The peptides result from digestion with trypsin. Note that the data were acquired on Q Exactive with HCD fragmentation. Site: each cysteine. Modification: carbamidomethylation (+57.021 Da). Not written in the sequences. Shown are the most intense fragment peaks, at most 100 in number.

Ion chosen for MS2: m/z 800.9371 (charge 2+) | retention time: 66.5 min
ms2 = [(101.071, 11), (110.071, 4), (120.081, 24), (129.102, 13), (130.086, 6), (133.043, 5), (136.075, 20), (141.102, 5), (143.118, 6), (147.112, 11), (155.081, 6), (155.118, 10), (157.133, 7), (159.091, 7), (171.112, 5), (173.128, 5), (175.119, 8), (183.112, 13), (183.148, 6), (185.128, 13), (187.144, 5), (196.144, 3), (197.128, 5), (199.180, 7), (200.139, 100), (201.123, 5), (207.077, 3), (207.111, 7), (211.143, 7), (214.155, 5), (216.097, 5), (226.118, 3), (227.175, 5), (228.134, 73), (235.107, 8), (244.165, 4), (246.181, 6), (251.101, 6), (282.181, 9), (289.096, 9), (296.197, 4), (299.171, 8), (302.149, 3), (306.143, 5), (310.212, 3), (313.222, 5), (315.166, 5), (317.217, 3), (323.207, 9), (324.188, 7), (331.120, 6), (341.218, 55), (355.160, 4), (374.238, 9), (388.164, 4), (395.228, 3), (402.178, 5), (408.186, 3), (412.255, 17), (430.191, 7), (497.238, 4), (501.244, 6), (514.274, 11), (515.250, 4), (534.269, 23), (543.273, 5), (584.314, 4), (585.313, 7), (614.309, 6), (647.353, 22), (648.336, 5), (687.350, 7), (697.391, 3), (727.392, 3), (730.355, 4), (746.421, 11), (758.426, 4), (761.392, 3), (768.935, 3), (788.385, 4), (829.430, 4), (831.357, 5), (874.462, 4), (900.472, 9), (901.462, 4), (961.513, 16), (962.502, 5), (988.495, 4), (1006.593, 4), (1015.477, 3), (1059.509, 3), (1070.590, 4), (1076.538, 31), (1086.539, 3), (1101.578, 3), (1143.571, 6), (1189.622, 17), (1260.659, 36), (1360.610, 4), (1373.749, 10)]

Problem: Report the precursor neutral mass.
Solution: M = (m/z − 1.00728) × 2 = 1599.860 Da.

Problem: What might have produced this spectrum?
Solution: NLIAIDSQVLCGAVK [high]

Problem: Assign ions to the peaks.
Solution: 147.112 [y1]; 246.181 [y2]; 317.217 [y3]; 374.238 [y4]; 534.269 [y5]; 647.353 [y6]; 746.421 [y7]; 961.513 [y9]; 1076.538 [y10]; 1189.622 [y11]; 1260.659 [y12]; 1373.749 [y13]; 228.134 [b2]; 341.218 [b3]; 412.255 [b4]; 727.392 [b7]; 129.102 [y1-H2O]; 130.086 [y1-NH3]; 1059.509 [y10-NH3]; 323.207 [b3-H2O]; 324.188 [b3-NH3]; 395.228 [b4-NH3]; 200.139 [a2]; 313.222 [a3]; 143.118 [internal AV-CO]; 157.133 [internal IA-CO]; 171.112 [internal AV]; 185.128 [internal IA]; 199.180 [internal LI-CO]; 216.097 [internal SQ]; 227.175 [internal LI]; 289.096 [internal CGA]; 315.166 [internal SQV]; 388.164 [internal CGAV]; 402.178 [internal LCGA]; 430.191 [internal DSQV]; 101.071 [Imm-Q]; 133.043 [Imm-C(cam)]

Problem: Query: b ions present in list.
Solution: b2, b3, b4 and b7.

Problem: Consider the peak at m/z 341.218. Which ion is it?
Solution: m/z 341.218: b3, the first 3 residues (NLI), charge 1+.

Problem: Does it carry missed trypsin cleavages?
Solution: None were missed.